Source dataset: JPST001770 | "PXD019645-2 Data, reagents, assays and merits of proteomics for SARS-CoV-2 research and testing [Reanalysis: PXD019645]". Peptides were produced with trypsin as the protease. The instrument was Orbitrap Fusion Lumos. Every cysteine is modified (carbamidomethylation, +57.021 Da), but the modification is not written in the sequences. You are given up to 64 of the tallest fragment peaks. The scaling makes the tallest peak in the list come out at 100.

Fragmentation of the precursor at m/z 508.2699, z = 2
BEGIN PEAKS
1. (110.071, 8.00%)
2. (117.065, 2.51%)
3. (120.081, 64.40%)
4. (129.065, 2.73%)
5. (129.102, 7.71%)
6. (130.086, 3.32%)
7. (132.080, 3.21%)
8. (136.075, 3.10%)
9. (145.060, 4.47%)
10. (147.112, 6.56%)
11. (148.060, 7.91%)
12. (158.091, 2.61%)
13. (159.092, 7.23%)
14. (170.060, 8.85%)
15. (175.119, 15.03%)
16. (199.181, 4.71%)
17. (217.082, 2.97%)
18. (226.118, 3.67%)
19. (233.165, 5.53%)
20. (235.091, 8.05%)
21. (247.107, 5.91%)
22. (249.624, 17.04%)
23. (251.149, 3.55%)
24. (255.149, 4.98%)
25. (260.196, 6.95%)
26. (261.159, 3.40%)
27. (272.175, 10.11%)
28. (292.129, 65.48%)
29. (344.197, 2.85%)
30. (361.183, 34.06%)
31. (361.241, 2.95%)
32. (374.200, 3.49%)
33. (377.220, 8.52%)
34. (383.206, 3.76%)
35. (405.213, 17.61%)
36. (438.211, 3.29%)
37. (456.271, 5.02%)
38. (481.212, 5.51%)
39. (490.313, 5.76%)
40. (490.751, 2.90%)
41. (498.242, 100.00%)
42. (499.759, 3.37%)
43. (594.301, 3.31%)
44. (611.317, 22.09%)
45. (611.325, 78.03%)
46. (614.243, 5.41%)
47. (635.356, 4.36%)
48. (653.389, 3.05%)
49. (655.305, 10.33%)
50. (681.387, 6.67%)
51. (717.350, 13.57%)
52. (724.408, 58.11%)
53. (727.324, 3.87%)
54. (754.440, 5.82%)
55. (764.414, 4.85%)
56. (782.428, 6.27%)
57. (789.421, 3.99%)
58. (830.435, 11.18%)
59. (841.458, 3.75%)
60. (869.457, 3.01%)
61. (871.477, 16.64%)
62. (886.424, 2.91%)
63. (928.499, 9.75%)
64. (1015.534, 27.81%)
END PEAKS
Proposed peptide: SGFLIHGER 99%
Chemical formula: C45H70N14O13; Theoretical neutral mass: 1014.5247 Da; Mass error: +0.6 ppm; Bond coverage: 7 of 8
Fragment ions: {"imm. H": 110.071, "a2+": 117.065, "imm. F": 120.081, "b2+": 145.060, "y1-NH3+": 158.091, "y1+": 175.119, "internal-FL-CO": 233.165, "y4++": 249.624, "internal-IH": 251.149, "internal-FL": 261.159, "b3+": 292.129, "y3+": 361.183, "a4+": 377.220, "b4+": 405.213, "y4-NH3+": 481.212, "y4+": 498.242, "parent-NH3++": 499.759, "y5-NH3+": 594.301, "y5+": 611.325, "y6+": 724.408, "y7+": 871.477, "y8+": 928.499, "parent+": 1015.534}